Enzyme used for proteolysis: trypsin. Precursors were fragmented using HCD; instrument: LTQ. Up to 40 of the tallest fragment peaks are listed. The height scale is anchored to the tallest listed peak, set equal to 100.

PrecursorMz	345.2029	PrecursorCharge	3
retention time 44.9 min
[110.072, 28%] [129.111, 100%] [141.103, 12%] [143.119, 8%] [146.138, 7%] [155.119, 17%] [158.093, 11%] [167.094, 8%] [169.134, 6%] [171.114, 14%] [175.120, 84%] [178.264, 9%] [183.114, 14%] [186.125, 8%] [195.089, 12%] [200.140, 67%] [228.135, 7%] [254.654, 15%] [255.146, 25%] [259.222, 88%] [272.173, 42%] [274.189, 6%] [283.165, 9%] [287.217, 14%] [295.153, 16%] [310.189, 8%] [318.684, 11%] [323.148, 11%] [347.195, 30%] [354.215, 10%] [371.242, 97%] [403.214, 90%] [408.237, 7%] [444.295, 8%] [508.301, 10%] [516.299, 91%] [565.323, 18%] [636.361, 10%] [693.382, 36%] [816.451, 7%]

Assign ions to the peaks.
175.120 y(1) +R, 274.189 y(2) +V, 371.242 y(3) +P, 186.125 y(3)²⁺, 508.301 y(4) +H, 254.654 y(4)²⁺, 565.323 y(5) +G, 283.165 y(5)²⁺, 636.361 y(6) +A, 318.684 y(6)²⁺, 693.382 y(7) +G, 347.195 y(7)²⁺, 228.135 b(2) +NI, 158.093 y(1)-NH3, 354.215 y(3)-NH3, 200.140 a(2), 143.119 int. LG-CO, 167.094 int. GH-CO, 171.114 int. LG, 195.089 int. GH, 323.148 int. GAGH, 110.072 imm. H

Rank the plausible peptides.
NILGAGHPVR, probability 99%

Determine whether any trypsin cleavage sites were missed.
No, none.

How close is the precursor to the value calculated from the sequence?
Theory gives m/z 345.2016; the error is then +3.9 ppm.

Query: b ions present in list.
b2.

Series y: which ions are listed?
y1, y2, y3, y4, y5, y6 and y7.